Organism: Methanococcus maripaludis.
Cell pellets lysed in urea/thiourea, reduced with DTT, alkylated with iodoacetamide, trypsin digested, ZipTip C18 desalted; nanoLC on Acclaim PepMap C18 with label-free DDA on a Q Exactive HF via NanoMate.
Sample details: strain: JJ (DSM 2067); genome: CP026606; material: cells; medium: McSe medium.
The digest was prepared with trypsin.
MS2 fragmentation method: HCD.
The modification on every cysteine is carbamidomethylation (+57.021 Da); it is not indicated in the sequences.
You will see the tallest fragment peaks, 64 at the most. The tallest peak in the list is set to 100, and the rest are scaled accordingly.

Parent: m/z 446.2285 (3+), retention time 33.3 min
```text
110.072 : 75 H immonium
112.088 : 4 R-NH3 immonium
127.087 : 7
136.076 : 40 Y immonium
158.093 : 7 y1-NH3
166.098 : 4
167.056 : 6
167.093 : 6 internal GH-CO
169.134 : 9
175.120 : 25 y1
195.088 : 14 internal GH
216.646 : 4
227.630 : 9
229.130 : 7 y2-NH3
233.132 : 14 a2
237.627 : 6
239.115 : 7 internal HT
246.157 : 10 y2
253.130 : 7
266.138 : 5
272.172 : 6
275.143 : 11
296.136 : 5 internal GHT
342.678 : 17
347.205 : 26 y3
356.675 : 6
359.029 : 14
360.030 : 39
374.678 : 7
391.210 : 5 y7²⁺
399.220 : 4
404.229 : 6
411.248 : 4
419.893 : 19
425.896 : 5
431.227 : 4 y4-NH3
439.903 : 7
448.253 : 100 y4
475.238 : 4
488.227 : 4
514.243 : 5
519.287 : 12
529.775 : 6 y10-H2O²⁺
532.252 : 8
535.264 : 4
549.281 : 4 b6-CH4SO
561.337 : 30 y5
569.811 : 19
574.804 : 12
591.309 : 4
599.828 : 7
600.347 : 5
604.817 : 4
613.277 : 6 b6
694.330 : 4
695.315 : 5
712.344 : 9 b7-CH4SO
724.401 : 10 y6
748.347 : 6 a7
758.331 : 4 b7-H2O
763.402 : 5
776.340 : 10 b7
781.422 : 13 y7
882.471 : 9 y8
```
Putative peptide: M[Oxidation]IGHTGYITTAR
Posterior probability: 0.98
Molecular formula: C57H93N17O18S; Error: +2.4 ppm; Matched intensity: 60%; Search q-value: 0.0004; Measured neutral mass: 1335.664 Da; Stretches of unproven order: M1-H4